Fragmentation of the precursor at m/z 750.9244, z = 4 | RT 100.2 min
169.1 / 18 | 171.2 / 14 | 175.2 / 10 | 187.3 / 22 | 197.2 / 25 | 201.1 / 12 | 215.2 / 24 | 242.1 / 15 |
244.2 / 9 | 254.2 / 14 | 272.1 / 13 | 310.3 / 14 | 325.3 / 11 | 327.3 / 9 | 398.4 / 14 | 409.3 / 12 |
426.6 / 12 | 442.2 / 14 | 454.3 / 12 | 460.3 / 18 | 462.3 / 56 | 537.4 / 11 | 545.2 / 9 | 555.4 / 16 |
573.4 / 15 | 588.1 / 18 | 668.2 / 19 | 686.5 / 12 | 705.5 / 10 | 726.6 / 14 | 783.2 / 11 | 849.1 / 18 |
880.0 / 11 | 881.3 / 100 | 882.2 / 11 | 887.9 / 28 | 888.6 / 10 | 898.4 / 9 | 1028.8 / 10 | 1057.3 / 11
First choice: TSAEAILTTGPVVPVIVVNKLEHAVPM[+15.9949]AK (confidence 90%)
Mods: oxidation on M27
Precursor mass error: -1.5 ppm
Explained intensity: 51%
Bonds covered: 10 of 28
Measured neutral mass: 2999.668 Da
Order not shown by the fragments: T1-A5, P11-V13, P14-V15, V17-L21, E22-V25, P26-K29
Annotation:
- 171.2: b2-H2O
- 201.1: y2-NH3
- 242.1: b3-H2O
- 442.2: b5-H2O
- 460.3: b5
- 462.3: y4
- 555.4: b6-H2O or y15 3+
- 573.4: b6
- 588.1: y16 3+
- 686.5: b7
- 705.5: y20 3+
- 726.6: y13 2+
- 783.2: y14 2+
- 881.3: y16 2+
- 898.4: y8
- 1028.8: y19 2+
- 1057.3: y20 2+

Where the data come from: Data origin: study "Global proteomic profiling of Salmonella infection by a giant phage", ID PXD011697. Organism(s): Salmonella phage SPN3US. Conditions of this sample: material: cells; medium: M9CA medium with glucose. The enzyme used for digestion was trypsin. Instrument = Orbitrap Fusion Lumos. Low-resolution MS/MS; allow 0.5 m/z on fragment masses.